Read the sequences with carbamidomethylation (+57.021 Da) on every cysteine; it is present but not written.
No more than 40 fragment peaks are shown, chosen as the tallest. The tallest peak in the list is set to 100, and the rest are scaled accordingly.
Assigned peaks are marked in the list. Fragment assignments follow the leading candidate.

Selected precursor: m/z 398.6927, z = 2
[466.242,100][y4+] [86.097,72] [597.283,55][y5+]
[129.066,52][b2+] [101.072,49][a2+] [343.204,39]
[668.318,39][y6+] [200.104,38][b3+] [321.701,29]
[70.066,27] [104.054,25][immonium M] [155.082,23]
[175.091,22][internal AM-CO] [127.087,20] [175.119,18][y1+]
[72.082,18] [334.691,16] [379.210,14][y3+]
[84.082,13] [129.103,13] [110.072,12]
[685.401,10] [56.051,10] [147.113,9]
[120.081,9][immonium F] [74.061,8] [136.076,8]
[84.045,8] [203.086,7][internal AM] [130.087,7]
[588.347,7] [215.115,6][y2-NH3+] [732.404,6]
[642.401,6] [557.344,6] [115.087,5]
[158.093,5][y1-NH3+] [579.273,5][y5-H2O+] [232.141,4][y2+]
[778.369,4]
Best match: GAAMSFGR
P(correct): 99%
Theoretical neutral mass: 795.3698 Da
Mass error: +1.4 ppm
Explained intensity: 54%
Bond coverage: 6 of 7
Precursor neutral mass: 795.371 Da
Peptide ends: one end was not made by the enzyme

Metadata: The sample was sourced from Enterobacter cloacae. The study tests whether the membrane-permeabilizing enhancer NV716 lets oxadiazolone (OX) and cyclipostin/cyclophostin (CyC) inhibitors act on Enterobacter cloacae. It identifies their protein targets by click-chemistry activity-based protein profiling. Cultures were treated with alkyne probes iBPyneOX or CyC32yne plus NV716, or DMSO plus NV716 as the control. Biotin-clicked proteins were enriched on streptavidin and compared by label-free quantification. Conditions of this sample: strain: ATCC 23355; material: cell lysate; extract: streptavidin enrichment of click-labelled proteins. Protease for the digest: trypsin. Measured on Q Exactive Plus. Fragment peaks have been charge-reduced to 1+ wherever their charge could be determined.